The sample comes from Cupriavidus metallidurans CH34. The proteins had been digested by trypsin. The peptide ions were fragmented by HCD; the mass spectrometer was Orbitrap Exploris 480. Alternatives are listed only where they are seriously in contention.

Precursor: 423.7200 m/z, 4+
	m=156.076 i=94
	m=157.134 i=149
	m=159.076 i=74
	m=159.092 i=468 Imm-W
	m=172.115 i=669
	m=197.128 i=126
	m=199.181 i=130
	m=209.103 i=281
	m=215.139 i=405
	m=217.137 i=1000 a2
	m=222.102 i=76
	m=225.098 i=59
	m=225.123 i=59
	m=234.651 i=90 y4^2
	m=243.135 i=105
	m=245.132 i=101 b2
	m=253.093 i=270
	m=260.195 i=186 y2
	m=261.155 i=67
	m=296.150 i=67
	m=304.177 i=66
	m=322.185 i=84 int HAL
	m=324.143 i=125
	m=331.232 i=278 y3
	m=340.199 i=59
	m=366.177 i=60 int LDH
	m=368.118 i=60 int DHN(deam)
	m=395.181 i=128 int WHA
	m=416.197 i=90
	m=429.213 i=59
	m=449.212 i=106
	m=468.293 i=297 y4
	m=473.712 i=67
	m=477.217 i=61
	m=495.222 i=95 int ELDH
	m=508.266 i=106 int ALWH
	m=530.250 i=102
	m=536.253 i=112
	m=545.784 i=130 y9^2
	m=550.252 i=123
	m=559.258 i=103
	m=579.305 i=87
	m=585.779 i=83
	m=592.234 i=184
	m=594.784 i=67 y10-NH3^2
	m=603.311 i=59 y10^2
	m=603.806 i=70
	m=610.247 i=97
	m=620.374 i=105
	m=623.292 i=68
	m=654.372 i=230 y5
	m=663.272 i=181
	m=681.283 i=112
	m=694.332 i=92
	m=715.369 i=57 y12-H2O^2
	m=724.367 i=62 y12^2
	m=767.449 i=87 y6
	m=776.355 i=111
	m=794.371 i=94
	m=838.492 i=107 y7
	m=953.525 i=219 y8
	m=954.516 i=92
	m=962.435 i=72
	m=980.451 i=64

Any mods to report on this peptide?
Yes, it is modified: deamidation on N7.

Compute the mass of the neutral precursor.
1690.851 Da = 4 × (m/z − 1.00728).

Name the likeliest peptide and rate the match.
1. MIELDHN(deam)ALWHALK - confident, 98%

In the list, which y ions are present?
y2, y3, y4, y5, y6, y7, y8, y9, y10 and y12.